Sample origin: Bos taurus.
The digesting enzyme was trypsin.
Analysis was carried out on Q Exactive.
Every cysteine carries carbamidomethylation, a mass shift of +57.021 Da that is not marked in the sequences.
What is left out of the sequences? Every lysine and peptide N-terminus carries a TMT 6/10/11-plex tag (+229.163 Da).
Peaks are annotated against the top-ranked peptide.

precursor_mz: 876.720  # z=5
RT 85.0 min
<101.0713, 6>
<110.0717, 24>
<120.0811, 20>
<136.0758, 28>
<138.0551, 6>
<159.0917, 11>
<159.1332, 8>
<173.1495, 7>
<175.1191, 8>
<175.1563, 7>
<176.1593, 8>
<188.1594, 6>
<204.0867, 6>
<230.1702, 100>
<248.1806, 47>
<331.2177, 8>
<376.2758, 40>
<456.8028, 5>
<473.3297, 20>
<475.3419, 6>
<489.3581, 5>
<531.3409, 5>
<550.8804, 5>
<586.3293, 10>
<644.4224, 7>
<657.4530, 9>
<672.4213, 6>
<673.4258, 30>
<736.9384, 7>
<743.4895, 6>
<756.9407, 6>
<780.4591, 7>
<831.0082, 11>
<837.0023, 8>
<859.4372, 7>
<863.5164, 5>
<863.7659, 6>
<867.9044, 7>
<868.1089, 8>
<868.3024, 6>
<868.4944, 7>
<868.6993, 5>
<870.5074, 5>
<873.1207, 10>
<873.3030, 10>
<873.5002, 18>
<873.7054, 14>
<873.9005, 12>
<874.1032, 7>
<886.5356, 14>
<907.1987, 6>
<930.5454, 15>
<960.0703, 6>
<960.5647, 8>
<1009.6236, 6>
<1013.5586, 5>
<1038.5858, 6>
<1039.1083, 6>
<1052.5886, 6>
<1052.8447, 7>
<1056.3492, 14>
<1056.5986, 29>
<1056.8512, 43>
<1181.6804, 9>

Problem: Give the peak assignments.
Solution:
- 376.2758: y1
- 475.3419: y2
- 930.5454: y6
- 831.0082: y10(2+)
- 1009.6236: y11(2+)
- 673.4258: y11(3+)
- 331.2177: b1
- 531.3409: b3
- 644.4224: b4
- 743.4895: b5
- 550.8804: b6(2+)
- 672.4213: b8(2+)
- 736.9384: b9(2+)
- 780.4591: b10(2+)
- 837.0023: b11(2+)
- 886.5356: b12(2+)
- 960.0703: b13(2+)
- 1181.6804: b17(2+)
- 907.1987: b18(3+)
- 873.1207: precursor-H2O(5+)
- 873.3030: precursor-NH3(5+)
- 101.0713: imm(Q)
- 120.0811: imm(F)
- 136.0758: imm(Y)
- 230.1702: intact tag
- 873.5002: precursor-NH3(5+) isotope
- 873.7054: precursor-NH3(5+) 2nd isotope
- 873.9005: precursor-NH3(5+) 3rd isotope
- 960.5647: b13(2+) isotope

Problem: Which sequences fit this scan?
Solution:
* TTVLVKNEESLVFVQTDKPIYKPEQTVK (confident)

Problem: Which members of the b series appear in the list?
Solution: b1, b3, b4, b5, b6, b8, b9, b10, b11, b12, b13, b17 and b18.

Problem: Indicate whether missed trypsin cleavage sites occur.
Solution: 1, on the C-terminal side of K6.